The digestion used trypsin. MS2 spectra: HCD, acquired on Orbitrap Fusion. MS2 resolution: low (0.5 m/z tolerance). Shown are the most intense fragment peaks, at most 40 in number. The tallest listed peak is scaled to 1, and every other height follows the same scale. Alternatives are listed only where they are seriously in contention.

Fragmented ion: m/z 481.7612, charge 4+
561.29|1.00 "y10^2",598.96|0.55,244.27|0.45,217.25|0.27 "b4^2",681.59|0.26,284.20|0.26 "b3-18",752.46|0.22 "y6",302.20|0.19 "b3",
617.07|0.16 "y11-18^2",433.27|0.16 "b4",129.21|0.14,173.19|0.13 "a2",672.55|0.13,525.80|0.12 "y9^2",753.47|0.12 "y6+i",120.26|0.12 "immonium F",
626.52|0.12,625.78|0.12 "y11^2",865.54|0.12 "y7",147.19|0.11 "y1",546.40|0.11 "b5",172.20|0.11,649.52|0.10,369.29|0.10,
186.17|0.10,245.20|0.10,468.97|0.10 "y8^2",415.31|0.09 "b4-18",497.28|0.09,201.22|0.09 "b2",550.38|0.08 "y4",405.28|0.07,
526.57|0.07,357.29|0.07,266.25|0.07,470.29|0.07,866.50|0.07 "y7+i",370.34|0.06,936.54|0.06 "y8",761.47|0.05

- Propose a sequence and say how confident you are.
  LSTMIQEANAISDKFKK (prob. 0.99)